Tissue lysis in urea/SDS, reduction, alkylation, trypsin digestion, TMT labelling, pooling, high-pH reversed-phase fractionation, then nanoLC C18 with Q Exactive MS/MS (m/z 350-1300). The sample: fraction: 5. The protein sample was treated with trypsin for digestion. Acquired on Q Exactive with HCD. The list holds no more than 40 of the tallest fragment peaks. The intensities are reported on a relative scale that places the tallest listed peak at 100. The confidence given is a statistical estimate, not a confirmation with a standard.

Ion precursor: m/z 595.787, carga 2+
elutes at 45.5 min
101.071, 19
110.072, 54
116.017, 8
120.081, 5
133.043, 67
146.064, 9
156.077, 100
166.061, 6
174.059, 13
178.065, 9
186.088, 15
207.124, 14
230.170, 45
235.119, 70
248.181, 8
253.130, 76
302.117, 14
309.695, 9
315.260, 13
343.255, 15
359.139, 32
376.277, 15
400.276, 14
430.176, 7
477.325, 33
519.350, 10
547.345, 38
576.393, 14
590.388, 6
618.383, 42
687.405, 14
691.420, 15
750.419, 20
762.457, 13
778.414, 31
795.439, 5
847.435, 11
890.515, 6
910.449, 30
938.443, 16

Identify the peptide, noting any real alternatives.
[TMT6plex]-IGFAC[Carbamidomethyl]C[Carbamidomethyl]PH
Confidence in the match: 0.99

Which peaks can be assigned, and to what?
immonium H (110.072) | immonium F (120.081) | immonium C(cam) (133.043) | y1 (156.077) | whole tag (230.170) | y2-H2O (235.119) | y2 (253.130) | a1 (315.260) | b1 (343.255) | b2 (400.276) | a3 (519.350) | b3 (547.345) | a4 (590.388) | b4 (618.383) | a5 (750.419) | b5 (778.414) | a6 (910.449) | b6 (938.443)

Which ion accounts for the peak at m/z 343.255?
The peak at m/z 343.255 is the ion b1, which here means the first residue (I), charge 1+.

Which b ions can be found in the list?
b1, b2, b3, b4, b5 and b6.

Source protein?
Progranulin (LOC109196647, A0A669BEC1), residues 41 to 48.

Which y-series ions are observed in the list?
y1 and y2.